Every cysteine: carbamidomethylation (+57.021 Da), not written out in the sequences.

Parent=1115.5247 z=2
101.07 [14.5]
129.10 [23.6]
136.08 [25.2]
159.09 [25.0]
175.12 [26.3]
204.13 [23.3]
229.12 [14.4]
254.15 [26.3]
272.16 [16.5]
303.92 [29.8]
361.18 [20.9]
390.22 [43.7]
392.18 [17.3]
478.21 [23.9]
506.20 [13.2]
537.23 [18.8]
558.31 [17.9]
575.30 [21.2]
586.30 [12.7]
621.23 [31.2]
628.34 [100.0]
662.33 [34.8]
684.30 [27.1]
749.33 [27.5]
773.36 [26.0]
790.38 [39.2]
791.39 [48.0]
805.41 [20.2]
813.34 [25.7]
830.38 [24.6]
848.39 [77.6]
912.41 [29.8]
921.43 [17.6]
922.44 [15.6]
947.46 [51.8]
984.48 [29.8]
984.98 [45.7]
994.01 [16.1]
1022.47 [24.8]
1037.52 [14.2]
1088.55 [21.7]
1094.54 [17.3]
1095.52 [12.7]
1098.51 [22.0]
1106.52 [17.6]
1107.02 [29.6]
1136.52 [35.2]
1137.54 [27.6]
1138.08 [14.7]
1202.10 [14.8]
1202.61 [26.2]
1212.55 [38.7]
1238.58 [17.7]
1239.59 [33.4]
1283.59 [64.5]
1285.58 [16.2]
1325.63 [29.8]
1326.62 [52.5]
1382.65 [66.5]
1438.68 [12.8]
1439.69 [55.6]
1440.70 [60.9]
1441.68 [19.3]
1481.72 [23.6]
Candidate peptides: {"FDGWDKVVFNTMQSGQWGK": 0.99}
Modifications: none
Elemental formula: C102H144N26O29S
Monoisotopic mass: 2229.0313 Da
Error: +1.6 ppm
Bond coverage: 14 of 18
Species: Mus musculus
Neutral mass: 2229.035 Da
Residues the ladder does not order: F1-D2, G3-W4, G15-Q16, G18-K19
Annotated peaks: [(848.39, "b7+"), (1382.65, "y12+"), (1283.59, "y11+"), (947.46, "b8+"), (984.98, "y17++ M+1"), (390.22, "y3+"), (790.38, "y7+"), (1136.52, "y10+"), (662.33, "y6+"), (621.23, "b5+"), (912.41, "b16-NH3++"), (984.48, "y17++"), (1107.02, "precursor-NH3++"), (749.33, "b6+"), (773.36, "y7-NH3+"), (159.09, "W immonium"), (1022.47, "y9+"), (830.38, "b7-H2O+"), (478.21, "a4+"), (1481.72, "y13+"), (129.10, "y1-H2O+"), (204.13, "y2+"), (575.30, "y5+"), (805.41, "y14++"), (1106.52, "precursor-H2O++"), (921.43, "y8+"), (1094.54, "b9+"), (101.07, "Q immonium"), (506.20, "b4+")]

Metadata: Biological source: Mus musculus. Sample details: genotype: wild type; health: healthy. The protein sample was treated with trypsin for digestion. Which instrument and fragmentation? Q Exactive HF-X and HCD.